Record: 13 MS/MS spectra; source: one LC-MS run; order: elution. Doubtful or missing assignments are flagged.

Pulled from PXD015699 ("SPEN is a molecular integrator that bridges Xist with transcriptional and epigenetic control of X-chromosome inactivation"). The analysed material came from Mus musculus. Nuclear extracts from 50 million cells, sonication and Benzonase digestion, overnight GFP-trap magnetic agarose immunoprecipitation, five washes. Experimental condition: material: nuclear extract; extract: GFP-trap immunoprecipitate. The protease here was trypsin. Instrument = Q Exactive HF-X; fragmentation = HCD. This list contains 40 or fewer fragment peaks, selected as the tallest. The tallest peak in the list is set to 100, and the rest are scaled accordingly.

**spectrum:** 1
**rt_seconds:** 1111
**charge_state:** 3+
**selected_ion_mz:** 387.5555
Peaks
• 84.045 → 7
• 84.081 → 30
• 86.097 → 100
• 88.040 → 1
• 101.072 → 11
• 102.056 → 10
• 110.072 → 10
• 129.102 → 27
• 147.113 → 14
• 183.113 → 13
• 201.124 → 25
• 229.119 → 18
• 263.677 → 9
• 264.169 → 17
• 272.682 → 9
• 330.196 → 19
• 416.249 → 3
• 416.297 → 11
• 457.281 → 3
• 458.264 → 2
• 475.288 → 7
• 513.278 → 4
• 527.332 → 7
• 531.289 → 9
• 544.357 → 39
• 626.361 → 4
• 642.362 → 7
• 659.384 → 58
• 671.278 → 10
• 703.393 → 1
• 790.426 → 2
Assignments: y1 (147.113), y4 (475.288), y6 (703.393), y7 (790.426), b4 (458.264), y1-H2O (129.102), y2-NH3 (201.124), y4-H2O (457.281), imm E-H2O (84.045), imm K-NH3 (84.081), imm L/I (86.097), imm E (102.056)
Peptide: KELSEVEKAK
Match confidence: highly likely
Other possibilities: none in contention
Chemical formula: C50H89N13O18; Mass error: -0.2 ppm; Matched intensity: 47%; Cleavages seen: 4 of 9; Protein match: Lysine-specific demethylase 2A (Kdm2a, P59997)

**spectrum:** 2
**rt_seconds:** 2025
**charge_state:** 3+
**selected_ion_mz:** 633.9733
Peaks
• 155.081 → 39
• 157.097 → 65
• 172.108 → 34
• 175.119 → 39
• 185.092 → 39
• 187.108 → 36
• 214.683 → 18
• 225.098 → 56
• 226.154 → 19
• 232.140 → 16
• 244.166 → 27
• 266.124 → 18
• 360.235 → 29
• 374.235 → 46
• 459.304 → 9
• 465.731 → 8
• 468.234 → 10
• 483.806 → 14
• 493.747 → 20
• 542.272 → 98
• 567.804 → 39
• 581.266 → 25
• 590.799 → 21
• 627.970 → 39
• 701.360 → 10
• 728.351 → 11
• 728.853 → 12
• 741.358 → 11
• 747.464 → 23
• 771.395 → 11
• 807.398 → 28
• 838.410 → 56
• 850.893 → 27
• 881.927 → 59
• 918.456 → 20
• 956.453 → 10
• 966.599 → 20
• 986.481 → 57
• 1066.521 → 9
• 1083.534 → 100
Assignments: y1 (175.119), y6 (747.464), y6++ (374.235), y10++ (567.804), y16++ (838.410), y17++ (881.927), b2 (225.098), precursor-H2O+++ (627.970)
Peptide: HSGPNSADSANDGFVRLR
Match confidence: highly likely
Other possibilities: none in contention
Chemical formula: C78H122N28O28; Mass error: -0.1 ppm; Matched intensity: 29%; Cleavages seen: 5 of 17; Protein match: Heterogeneous nuclear ribonucleoprotein F (Hnrnpf, Q9Z2X1)

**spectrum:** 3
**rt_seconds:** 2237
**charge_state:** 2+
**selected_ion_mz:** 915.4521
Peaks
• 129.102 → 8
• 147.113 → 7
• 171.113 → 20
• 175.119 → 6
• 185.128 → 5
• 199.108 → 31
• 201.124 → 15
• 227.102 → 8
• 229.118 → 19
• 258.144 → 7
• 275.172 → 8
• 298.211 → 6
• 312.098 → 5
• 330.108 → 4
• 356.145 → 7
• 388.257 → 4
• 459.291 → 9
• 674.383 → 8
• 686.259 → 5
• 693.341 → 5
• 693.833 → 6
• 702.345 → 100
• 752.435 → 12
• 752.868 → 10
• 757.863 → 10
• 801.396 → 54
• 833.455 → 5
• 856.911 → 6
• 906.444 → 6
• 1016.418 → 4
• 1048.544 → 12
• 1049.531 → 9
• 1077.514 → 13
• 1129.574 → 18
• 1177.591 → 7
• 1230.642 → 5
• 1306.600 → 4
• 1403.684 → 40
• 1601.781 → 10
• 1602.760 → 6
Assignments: y1 (147.113), y2 (275.172), y3 (388.257), y4 (459.291), y7 (833.455), y9 (1048.544), y10 (1177.591), y12 (1403.684), y12++ (702.345), y13++ (752.868), y14 (1601.781), y14++ (801.396), b2 (229.118), y1-H2O (129.102), y2-NH3 (258.144), y12-H2O++ (693.341), y12-NH3++ (693.833), y15-H2O++ (856.911), a2 (201.124), precursor-H2O++ (906.444), internal-PT-CO (171.113), internal-AL (185.128), internal-PT (199.108), internal-EP (227.102), internal-PEE (356.145), internal-PEESQD (686.259)
Peptide: VEPTPEESQDMKALQK
Match confidence: almost certain
Other possibilities: none in contention
Chemical formula: C77H128N20O29S; Mass error: +1.1 ppm; Matched intensity: 79%; Cleavages seen: 10 of 15; Protein match: POU domain, class 5, transcription factor 1 (Pou5f1, P20263)

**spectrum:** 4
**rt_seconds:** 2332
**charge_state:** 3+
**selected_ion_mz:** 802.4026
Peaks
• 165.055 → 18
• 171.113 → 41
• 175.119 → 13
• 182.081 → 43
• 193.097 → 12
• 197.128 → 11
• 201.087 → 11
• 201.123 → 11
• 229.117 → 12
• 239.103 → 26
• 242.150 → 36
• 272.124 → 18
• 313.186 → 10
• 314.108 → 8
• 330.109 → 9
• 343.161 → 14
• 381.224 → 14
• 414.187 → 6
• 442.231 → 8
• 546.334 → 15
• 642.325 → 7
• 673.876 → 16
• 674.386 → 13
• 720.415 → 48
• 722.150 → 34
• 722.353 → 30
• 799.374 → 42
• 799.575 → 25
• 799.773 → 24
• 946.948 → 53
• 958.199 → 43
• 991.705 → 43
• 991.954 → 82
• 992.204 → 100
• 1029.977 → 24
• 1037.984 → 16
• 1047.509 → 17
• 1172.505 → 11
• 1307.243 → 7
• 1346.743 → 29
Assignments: y3 (381.224), y6 (720.415), y12 (1346.743), y12++ (673.876), b2 (171.113), b3 (242.150), b4 (313.186), b5 (442.231), internal-AAE (272.124), internal-AAAE (343.161)
Peptide: VAAAEASTDDQPTDLSLPKNPHK
Match confidence: highly likely
Other possibilities: none in contention
Chemical formula: C102H165N29O38; Mass error: -0.4 ppm; Matched intensity: 24%; Cleavages seen: 7 of 22; Protein match: AT-rich interactive domain-containing protein 5B (Arid5b, Q8BM75)

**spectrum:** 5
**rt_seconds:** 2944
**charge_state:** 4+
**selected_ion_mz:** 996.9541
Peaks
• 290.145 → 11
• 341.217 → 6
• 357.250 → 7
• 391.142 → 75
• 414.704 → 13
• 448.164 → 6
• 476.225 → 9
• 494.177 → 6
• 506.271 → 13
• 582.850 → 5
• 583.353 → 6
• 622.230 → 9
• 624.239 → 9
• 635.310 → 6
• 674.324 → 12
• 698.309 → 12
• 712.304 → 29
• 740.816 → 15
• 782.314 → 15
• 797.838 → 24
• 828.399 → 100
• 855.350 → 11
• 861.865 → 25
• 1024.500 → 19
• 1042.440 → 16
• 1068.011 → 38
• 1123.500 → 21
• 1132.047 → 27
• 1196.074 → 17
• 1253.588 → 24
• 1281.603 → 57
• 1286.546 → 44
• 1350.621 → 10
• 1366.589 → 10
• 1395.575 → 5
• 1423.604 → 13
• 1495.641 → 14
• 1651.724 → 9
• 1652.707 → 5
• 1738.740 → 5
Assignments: y4 (506.271), y5 (635.310), y17++ (1024.500), y18++ (1068.011), y19++ (1132.047), y20++ (1196.074), y22++ (1281.603), b10 (1286.546), b11 (1423.604), b11++ (712.304), b12++ (740.816), b13++ (797.838), b14++ (861.865), b17-NH3++ (1042.440)
Peptide: (+42.01)-MQSFREQSSYHGNQQSYPQEVHSSSRIEEFSPR
Match confidence: highly likely
Other possibilities: none in contention
Chemical formula: C169H250N52O59S; Mass error: -0.2 ppm; Matched intensity: 45%; Cleavages seen: 9 of 32; Protein match: Transcription factor 20 (Tcf20, Q9EPQ8)

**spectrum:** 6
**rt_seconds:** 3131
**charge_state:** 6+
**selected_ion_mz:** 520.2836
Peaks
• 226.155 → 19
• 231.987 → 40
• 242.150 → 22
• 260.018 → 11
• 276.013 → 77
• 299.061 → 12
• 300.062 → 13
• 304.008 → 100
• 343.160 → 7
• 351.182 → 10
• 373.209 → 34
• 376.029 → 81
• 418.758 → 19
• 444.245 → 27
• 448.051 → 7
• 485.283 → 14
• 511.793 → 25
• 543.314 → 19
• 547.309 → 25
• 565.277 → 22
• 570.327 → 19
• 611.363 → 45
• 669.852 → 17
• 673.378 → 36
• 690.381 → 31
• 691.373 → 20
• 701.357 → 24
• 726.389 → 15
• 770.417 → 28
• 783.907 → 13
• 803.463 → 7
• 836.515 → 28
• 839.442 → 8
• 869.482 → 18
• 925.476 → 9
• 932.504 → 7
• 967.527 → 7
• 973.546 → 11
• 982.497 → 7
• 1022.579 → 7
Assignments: y5 (611.363), y7 (836.515), y7++ (418.758), y9 (1022.579), y9++ (511.793), y10++ (547.309), y12++ (669.852), y13++ (726.389), y14++ (783.907), b3 (242.150), b10 (967.527), y2-H2O (226.155), internal-DIN (343.160)
Peptide: AAVLGENGRVLAGQTLDINMAGEPKPNRPK
Match confidence: highly likely
Other possibilities: none in contention
Chemical formula: C133H226N42O42S; Mass error: +0.6 ppm; Matched intensity: 27%; Cleavages seen: 9 of 29; Protein match: RNA-binding protein Raly (Raly, Q64012)

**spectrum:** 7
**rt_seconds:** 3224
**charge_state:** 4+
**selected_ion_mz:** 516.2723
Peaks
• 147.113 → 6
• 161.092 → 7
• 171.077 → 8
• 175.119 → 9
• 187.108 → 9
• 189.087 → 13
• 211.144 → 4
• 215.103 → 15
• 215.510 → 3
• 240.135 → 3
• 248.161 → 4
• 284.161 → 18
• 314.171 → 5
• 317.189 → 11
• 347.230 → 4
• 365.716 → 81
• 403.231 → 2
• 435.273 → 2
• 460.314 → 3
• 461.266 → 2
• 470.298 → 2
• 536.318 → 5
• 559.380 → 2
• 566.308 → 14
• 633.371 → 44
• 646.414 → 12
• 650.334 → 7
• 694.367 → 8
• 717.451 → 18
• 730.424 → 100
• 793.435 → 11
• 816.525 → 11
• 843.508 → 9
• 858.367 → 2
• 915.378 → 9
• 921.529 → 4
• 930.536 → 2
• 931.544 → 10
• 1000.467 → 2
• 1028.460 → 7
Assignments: y1 (175.119), y4 (566.308), y5 (694.367), y6 (793.435), y7 (921.529), y7++ (461.266), y17+++ (650.334), b10 (1028.460), a10 (1000.467)
Peptide: LGAGERDAEEIKVQPFFR
Match confidence: highly likely
Other possibilities: none in contention
Chemical formula: C92H144N26O28; Mass error: -2.1 ppm; Matched intensity: 13%; Cleavages seen: 7 of 17; Protein match: Serine/threonine-protein kinase N3 (Pkn3, Q8K045)
Likely co-fragmented peptide: TSLPPTFIR (2+), giving b2 (189.087), y3 (435.273), y4 (536.318), y5 (633.371), y6 (730.424), y7 (843.508), y8 (930.536)

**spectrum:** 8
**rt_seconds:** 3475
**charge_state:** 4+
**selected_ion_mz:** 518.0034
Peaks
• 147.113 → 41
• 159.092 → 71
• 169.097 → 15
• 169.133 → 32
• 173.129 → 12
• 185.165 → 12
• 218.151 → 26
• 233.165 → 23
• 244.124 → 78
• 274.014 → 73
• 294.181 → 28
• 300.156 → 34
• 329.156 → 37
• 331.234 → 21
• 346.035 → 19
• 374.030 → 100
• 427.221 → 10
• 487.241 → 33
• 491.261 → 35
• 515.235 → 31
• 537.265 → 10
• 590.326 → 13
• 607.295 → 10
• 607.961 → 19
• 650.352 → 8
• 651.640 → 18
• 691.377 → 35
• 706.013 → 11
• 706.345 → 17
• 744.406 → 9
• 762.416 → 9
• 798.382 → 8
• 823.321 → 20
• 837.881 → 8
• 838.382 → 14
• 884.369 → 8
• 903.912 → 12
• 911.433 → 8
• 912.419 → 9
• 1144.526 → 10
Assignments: y1 (147.113), y4 (491.261), y5 (590.326), y6 (691.377), y7 (762.416), b7 (798.382), b10 (1144.526), y7-H2O (744.406), a2 (233.165), imm W (159.092)
Peptide: LFTAHNNMTNYATVWASK
Match confidence: highly likely
Other possibilities: none in contention
Chemical formula: C93H137N25O27S; Mass error: +0.4 ppm; Matched intensity: 26%; Cleavages seen: 7 of 17; Protein match: ATP-dependent RNA helicase A (Dhx9, O70133)

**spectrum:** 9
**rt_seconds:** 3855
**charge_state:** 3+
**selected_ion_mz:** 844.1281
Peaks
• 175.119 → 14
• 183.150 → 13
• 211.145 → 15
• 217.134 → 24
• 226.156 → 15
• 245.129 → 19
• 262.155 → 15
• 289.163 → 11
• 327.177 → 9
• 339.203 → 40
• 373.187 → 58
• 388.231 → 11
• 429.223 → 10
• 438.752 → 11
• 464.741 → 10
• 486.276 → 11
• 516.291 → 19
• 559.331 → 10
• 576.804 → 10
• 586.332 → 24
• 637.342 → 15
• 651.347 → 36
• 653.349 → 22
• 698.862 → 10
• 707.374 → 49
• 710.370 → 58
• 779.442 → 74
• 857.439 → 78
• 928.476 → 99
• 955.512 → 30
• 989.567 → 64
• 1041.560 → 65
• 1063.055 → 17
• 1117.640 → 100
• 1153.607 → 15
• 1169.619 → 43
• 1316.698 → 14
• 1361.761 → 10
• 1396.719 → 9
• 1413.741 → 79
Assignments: y1 (175.119), y2 (289.163), y3 (388.231), y4 (516.291), y5 (653.349), y5++ (327.177), y6 (710.370), y7 (857.439), y7++ (429.223), y8 (928.476), y8++ (464.741), y9 (1041.560), y10 (1169.619), y11 (1316.698), y12 (1413.741), y12++ (707.374), b2 (226.156), b7 (779.442), b8++ (438.752), b10 (1117.640), b12 (1361.761), y10-NH3++ (576.804), y12-NH3 (1396.719), y12-NH3++ (698.862), internal-LP-CO (183.150), internal-LP (211.145), internal-PF-CO (217.134), internal-PF (245.129), internal-PLQ (339.203), internal-QPF (373.187), internal-PPNQTL (651.347)
Peptide: KPPNQTLPLQPFQLAFGHQVNR
Match confidence: almost certain
Other possibilities: none in contention
Chemical formula: C116H180N34O30; Mass error: +0.8 ppm; Matched intensity: 84%; Cleavages seen: 15 of 21; Protein match: Mitotic deacetylase associated SANT domain protein (Mideas, E9Q2I4)

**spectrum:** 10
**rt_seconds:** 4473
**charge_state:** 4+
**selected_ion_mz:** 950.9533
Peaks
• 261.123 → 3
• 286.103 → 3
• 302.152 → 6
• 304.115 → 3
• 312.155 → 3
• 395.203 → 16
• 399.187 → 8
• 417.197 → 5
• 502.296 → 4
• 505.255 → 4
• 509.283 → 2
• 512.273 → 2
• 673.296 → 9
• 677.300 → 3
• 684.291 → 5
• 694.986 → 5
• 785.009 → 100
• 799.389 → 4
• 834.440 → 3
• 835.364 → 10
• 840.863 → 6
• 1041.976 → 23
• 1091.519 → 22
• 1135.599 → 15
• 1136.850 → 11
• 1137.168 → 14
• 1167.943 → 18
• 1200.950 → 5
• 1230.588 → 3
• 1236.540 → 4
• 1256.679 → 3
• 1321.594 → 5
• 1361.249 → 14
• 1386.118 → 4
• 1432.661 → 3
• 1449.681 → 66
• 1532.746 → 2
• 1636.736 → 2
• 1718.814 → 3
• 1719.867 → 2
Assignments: y4 (505.255), y6 (677.300), y13++ (799.389), y18++ (1041.976), y18+++ (694.986), b4 (417.197), b3-H2O (312.155), b4-H2O (399.187), b5-H2O (512.273), internal-SES-H2O (286.103), internal-SES (304.115)
Peptide: ISESIPYLKEGIESGDPGTDDGRFYFHLGDAMQR
Match confidence: about even
Other possibilities: none in contention

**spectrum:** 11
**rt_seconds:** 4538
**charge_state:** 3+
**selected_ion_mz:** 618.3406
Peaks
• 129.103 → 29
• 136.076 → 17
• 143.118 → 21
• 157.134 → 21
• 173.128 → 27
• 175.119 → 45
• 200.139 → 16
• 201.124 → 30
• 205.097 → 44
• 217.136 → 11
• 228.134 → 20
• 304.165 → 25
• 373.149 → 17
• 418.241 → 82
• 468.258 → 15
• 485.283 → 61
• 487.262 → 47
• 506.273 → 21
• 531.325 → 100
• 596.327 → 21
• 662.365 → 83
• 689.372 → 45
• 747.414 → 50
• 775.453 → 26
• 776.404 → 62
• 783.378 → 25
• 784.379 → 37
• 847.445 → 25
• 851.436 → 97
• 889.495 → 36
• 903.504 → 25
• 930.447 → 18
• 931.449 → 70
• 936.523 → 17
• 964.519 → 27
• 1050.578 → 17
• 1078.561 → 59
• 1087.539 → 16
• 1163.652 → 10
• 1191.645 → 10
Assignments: y1 (175.119), y4 (418.241), y5 (531.325), y6 (662.365), y7 (775.453), y8 (889.495), b4 (468.258), b9 (851.436), b10 (964.519), b11 (1078.561), b12 (1191.645), b12++ (596.327), b8-H2O (776.404), a10 (936.523), a12 (1163.652), internal-IS-CO (173.128), internal-IN-CO (200.139), internal-IS (201.124), internal-IN (228.134)
Peptide: (-17.03)-QISRPSAAGINLMIGSVR
Match confidence: highly likely
Other possibilities: none in contention
Chemical formula: C79H137N25O24S; Mass error: +0.6 ppm; Matched intensity: 55%; Cleavages seen: 8 of 17; Protein match: ATP-dependent RNA helicase A (Dhx9, O70133)
Likely co-fragmented peptide: FGVFNYSPFR (2+), giving b2 (205.097), b3 (304.165), y4 (506.273), y6 (783.378), y7 (930.447)

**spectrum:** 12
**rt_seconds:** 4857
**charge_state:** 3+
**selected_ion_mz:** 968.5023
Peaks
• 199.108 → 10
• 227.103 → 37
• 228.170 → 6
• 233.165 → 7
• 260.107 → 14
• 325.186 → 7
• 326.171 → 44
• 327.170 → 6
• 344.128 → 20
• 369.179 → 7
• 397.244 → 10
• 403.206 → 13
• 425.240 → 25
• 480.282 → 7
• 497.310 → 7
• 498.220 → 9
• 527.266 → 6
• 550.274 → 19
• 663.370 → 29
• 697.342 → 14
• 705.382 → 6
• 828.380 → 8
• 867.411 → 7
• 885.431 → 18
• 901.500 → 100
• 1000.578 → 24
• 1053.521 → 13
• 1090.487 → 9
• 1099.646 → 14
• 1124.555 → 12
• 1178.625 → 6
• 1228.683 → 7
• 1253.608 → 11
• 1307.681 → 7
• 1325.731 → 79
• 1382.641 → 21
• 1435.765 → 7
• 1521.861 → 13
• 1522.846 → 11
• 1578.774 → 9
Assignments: y6 (705.382), y8 (901.500), y9 (1000.578), y10 (1099.646), y11 (1228.683), y12 (1325.731), y12++ (663.370), y14 (1521.861), b5 (497.310), b9 (885.431), b11 (1053.521), b12 (1124.555), b13 (1253.608), b14 (1382.641), b16 (1578.774), b5-NH3 (480.282), b9-H2O (867.411), internal-EP-CO (199.108), internal-EP (227.103), internal-PVQ (325.186), internal-EPV (326.171), internal-PAAE (369.179), internal-VPEV (425.240), internal-PAAEE (498.220)
Peptide: QAALLGSEDPAAEEPVPEVVPVQVETTK
Match confidence: highly likely
Other possibilities: none in contention
Chemical formula: C127H207N31O46; Mass error: +1.3 ppm; Matched intensity: 76%; Cleavages seen: 12 of 27; Protein match: Bromodomain-containing protein 9 (Brd9, A0A0R4J175)

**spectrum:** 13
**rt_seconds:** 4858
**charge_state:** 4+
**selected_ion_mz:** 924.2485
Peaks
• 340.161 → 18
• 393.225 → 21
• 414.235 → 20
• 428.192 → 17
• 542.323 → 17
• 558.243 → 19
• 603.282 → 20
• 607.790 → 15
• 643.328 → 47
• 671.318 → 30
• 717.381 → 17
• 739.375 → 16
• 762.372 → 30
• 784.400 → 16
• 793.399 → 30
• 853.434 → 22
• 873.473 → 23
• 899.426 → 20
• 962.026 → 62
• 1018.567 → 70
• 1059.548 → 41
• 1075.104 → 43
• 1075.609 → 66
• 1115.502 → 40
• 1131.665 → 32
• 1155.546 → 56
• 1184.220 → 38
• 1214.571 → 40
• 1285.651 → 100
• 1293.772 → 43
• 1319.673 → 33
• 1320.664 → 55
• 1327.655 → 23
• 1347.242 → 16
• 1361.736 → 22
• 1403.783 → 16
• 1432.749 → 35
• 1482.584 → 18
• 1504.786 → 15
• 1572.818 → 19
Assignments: y10++ (542.323), y12 (1293.772), y18++ (962.026), y19++ (1018.567), y20++ (1075.104), y21++ (1131.665), internal-PGGQ (340.161), y20++ isotope (1075.609)
Peptide: AFPGGQSMILDSEVLLIDNNTGKPLPFGTLGVHKK
Match confidence: about even
Other possibilities: none in contention